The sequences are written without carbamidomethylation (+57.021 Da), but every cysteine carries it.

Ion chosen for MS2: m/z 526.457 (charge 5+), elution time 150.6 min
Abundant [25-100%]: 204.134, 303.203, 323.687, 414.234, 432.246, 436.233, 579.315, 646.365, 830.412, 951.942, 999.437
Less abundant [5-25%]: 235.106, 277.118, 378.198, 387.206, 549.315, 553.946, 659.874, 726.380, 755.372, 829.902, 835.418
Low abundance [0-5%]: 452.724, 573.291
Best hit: GIQHHVTMPSRDALDEDFFEVGK, 75%; GIQHHVTMPSRDALEDDFFEVGK, 10%; GIQHHVTM[+15.9949]PARDALDEDFFEVGK, 5%
Another sequence also explains some of the peaks.
Matched peaks for the leading candidate:
- 204.134: y2
- 277.118: int(FE)
- 303.203: y3
- 378.198: b7-H2O^2+
- 387.206: b7^2+
- 414.234: y4-H2O
- 432.246: y4
- 436.233: b4
- 452.724: b8^2+
- 573.291: b5
- 579.315: y5
- 726.380: y6
- 829.902: b15^2+
- 951.942: b17^2+

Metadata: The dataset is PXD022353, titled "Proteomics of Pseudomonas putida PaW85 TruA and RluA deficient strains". This one is from Pseudomonas putida KT2440. Experimental condition: strain: PaW85 (KT2440 isogenic); material: whole cells; genotype: rluA deletion; medium: M9 glucose + casamino acids; time: mid-log phase. Digestion was done with trypsin. The mass spectrometer used for acquisition was LTQ Orbitrap XL.